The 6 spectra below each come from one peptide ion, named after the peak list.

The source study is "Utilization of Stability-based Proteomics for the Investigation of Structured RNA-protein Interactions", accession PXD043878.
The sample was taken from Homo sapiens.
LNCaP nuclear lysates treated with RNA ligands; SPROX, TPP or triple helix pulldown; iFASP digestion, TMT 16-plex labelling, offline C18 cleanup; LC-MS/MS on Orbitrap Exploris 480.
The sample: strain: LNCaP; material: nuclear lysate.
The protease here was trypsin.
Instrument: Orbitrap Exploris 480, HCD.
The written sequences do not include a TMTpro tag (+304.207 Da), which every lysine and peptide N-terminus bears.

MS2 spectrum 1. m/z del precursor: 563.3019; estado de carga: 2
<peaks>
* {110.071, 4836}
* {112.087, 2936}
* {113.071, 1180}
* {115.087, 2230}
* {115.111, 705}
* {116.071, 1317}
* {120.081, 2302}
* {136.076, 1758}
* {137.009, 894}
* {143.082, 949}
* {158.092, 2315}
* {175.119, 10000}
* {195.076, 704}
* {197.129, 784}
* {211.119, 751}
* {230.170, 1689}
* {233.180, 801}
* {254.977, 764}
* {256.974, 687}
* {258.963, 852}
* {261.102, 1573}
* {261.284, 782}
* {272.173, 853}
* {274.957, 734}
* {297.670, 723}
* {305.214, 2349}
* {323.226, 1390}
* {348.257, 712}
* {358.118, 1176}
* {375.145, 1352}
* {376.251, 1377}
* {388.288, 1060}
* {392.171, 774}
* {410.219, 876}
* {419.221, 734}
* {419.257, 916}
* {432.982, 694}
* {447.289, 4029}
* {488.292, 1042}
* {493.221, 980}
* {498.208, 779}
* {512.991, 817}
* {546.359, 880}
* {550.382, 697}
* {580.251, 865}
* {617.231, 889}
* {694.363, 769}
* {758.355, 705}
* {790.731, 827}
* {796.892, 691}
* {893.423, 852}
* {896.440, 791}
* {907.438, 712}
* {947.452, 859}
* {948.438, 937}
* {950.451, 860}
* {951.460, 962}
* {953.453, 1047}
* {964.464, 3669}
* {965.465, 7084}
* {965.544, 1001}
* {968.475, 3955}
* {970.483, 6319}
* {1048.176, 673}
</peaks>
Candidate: AAVSTNCR 99%
PTMs: only the fixed ones
Precursor neutral mass: 1124.589 Da
Peak labels:
y1: 175.119
y3: 392.171
y4: 493.221
y5: 580.251
b1: 376.251
b2: 447.289
b3: 546.359
y1-NH3: 158.092
y2-NH3: 261.102
y3-NH3: 375.145
a1: 348.257
imm. R-NH3: 112.087
intact tag: 305.214

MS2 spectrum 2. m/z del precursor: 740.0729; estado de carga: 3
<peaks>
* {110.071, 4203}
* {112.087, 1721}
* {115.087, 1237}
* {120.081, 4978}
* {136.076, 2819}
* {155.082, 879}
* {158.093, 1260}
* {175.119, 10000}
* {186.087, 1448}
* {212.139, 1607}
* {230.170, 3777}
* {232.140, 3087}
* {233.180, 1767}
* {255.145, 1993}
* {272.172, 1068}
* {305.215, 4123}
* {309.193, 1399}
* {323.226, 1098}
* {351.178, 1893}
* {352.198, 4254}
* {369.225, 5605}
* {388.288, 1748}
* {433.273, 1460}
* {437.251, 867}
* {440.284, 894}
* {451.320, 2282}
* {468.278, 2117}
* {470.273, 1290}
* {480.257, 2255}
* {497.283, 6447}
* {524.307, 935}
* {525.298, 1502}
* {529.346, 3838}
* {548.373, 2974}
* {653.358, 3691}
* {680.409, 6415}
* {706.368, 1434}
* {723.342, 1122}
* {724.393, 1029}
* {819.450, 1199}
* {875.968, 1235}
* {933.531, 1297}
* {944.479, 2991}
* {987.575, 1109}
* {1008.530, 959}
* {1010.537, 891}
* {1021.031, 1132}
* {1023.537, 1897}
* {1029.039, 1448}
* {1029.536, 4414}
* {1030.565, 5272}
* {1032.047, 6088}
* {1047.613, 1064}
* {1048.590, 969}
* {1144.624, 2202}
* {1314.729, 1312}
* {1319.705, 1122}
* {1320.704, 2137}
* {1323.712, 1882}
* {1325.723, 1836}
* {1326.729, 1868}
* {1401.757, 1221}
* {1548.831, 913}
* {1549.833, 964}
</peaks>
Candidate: YGQFSGLNPGGRPITPPR 99%
PTMs: only the fixed ones
Precursor neutral mass: 2217.197 Da
Peak labels:
y1: 175.119
y2: 272.172
y3: 369.225
y4: 470.273
y6: 680.409
y10: 1047.613
y10²⁺: 524.307
y17²⁺: 875.968
b1: 468.278
b2: 525.298
b3: 653.358
b6: 944.479
y1-NH3: 158.093
y2-NH3: 255.145
y3-NH3: 352.198
y9-NH3: 933.531
y11-NH3: 1144.624
y13-NH3: 1314.729
y14-NH3: 1401.757
y15-NH3: 1548.831
a1: 440.284
int PG: 155.082
int GQ: 186.087
imm. R-NH3: 112.087
imm. F: 120.081
imm. Y: 136.076
intact tag: 305.215
y15-NH3 M+1: 1549.833

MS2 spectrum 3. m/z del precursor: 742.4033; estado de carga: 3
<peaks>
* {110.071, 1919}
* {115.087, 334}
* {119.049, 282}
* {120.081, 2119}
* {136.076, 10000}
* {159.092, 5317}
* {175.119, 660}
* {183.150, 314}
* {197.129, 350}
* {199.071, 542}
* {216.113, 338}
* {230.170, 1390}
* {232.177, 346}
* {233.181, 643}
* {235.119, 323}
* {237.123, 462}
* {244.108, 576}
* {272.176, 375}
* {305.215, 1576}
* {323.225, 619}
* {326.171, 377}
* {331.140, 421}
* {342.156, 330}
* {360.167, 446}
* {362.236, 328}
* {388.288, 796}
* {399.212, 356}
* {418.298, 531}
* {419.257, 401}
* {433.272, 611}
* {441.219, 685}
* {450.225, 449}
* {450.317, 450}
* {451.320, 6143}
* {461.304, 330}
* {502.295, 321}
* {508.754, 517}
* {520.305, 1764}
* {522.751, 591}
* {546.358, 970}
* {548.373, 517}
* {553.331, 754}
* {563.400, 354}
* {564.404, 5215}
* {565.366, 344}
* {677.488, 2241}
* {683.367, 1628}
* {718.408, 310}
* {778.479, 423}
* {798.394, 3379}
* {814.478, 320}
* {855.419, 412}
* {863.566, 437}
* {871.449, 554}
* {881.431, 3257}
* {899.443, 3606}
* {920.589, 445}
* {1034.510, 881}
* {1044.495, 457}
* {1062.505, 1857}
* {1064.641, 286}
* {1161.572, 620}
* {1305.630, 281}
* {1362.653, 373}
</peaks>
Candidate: GGTYDTYVGSGWLIK 99%
PTMs: only the fixed ones
Precursor neutral mass: 2224.188 Da
Peak labels:
y1: 451.320
y2: 564.404
y3: 677.488
y4: 863.566
y5: 920.589
y7: 1064.641
b1: 362.236
b2: 419.257
b3: 520.305
b4: 683.367
b5: 798.394
b6: 899.443
b7: 1062.505
b8: 1161.572
b10: 1305.630
b11: 1362.653
b3-H2O: 502.295
b6-H2O: 881.431
b7-H2O: 1044.495
a6: 871.449
a7: 1034.510
int GW-CO: 216.113
int GW: 244.108
int SGW: 331.140
imm. Y: 136.076
imm. W: 159.092
intact tag: 305.215

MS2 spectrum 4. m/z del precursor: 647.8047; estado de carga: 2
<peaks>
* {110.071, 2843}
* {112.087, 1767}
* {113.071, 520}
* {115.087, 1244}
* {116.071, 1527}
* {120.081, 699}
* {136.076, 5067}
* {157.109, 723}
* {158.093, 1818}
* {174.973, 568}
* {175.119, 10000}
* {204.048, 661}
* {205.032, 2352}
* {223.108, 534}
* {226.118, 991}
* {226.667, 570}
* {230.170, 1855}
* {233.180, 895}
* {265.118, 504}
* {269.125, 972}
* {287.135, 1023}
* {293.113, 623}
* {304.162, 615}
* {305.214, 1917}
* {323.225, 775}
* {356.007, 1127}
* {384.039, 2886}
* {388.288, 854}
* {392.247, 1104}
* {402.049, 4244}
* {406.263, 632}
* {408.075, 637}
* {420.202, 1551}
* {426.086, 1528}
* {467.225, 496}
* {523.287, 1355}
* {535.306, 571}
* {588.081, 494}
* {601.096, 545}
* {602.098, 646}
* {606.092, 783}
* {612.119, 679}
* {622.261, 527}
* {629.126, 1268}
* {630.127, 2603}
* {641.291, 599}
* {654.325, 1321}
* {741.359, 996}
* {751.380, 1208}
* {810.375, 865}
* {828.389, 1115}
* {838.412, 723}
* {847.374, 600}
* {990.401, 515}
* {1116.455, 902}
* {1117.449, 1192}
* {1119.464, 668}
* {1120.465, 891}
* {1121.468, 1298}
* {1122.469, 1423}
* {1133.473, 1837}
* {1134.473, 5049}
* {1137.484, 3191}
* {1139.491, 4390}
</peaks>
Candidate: SMMSSYER 99%
PTMs: only the fixed ones
Precursor neutral mass: 1293.595 Da
Peak labels:
y1: 175.119
y2: 304.162
y3: 467.225
y5: 641.291
b1: 392.247
b2: 523.287
b3: 654.325
b4: 741.359
b5: 828.389
y1-H2O: 157.109
y1-NH3: 158.093
y2-NH3: 287.135
b5-H2O: 810.375
imm. R-NH3: 112.087
imm. Y: 136.076
intact tag: 305.214

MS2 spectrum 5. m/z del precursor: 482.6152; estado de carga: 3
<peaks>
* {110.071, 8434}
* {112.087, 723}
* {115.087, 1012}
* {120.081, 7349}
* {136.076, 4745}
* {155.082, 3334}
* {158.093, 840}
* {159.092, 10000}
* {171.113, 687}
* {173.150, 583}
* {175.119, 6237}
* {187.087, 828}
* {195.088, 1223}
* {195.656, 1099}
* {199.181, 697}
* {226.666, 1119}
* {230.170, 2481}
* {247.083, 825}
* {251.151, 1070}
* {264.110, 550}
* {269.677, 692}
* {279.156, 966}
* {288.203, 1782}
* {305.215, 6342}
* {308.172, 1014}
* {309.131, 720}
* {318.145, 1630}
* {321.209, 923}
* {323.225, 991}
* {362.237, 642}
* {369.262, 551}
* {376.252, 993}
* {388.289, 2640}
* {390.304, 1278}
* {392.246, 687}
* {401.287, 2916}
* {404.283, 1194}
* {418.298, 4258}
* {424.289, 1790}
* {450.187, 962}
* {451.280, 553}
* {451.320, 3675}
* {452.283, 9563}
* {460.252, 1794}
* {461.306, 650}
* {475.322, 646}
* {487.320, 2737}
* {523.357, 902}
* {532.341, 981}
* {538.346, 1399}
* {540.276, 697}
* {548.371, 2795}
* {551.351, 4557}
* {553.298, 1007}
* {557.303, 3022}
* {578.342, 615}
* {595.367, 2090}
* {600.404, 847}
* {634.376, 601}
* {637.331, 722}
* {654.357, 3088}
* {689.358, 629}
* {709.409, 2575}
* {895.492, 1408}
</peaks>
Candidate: FVWNGHLLR 99%
PTMs: only the fixed ones
Precursor neutral mass: 1444.824 Da
Peak labels:
y1: 175.119
y2: 288.203
y3: 401.287
y4: 538.346
y4²⁺: 269.677
y5: 595.367
y6: 709.409
y7: 895.492
b1: 452.283
b2: 551.351
y1-NH3: 158.093
y5-NH3: 578.342
a1: 424.289
a2: 523.357
int GH: 195.088
int HL: 251.151
int GHL: 308.172
int NGH: 309.131
imm. H: 110.071
imm. R-NH3: 112.087
imm. F: 120.081
imm. W: 159.092
intact tag: 305.215

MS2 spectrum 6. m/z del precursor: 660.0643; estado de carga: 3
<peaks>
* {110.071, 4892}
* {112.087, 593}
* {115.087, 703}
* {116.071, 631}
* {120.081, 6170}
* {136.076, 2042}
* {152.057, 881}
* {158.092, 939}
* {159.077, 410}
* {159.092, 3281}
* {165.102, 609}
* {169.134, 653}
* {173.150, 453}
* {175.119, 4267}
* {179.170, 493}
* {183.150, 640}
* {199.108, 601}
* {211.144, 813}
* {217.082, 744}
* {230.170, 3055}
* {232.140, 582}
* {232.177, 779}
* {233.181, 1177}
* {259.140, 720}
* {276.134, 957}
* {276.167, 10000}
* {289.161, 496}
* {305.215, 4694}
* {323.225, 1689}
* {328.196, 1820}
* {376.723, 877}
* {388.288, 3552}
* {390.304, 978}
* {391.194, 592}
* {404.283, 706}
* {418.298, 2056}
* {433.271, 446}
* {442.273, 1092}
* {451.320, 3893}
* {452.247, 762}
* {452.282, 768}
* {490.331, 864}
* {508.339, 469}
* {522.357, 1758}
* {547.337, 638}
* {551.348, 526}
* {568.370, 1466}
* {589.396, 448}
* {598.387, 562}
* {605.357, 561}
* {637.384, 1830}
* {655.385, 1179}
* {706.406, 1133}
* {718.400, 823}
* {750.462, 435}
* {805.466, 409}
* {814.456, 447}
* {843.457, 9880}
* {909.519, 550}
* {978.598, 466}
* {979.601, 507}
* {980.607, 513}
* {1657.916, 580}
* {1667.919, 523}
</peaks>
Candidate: IKIGDPLLEDTR 90%
PTMs: only the fixed ones
Precursor neutral mass: 1977.171 Da
Peak labels:
y1: 175.119
y2: 276.167
y3: 391.194
y7: 843.457
b1: 418.298
b5²⁺: 568.370
y1-NH3: 158.092
y2-NH3: 259.140
a1: 390.304
imm. R-NH3: 112.087
intact tag: 305.215